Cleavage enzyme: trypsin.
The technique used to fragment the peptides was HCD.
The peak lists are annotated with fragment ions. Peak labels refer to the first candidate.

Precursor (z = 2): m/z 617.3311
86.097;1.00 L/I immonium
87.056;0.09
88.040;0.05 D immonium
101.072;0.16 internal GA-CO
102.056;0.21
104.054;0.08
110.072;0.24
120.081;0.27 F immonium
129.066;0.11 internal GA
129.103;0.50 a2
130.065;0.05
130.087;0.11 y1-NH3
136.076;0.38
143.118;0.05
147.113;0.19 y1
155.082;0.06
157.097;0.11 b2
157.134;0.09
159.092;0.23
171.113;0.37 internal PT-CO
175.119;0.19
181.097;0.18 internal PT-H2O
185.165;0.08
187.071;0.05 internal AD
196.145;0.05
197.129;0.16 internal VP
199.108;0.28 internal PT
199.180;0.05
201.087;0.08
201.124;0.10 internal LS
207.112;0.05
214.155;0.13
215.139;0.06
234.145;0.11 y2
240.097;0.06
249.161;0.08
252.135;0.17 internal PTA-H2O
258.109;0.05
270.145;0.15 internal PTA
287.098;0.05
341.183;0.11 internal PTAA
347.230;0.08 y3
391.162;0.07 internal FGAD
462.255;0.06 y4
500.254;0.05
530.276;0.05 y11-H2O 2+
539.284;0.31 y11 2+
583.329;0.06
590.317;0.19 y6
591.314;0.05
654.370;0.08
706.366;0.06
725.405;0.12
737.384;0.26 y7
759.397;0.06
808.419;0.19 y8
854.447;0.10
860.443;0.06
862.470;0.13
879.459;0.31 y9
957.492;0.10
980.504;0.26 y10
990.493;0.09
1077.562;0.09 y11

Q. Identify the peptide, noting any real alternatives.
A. GVPTAAFGADLSK
Chance of being right: 99%

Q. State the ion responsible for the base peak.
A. The ion L/I immonium gives the peak at m/z 86.097; it corresponds to the immonium ion of leucine or isoleucine.

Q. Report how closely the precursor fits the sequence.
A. m/z calculated: 617.3273. Resulting error: +6.1 ppm.

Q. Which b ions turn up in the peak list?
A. b2.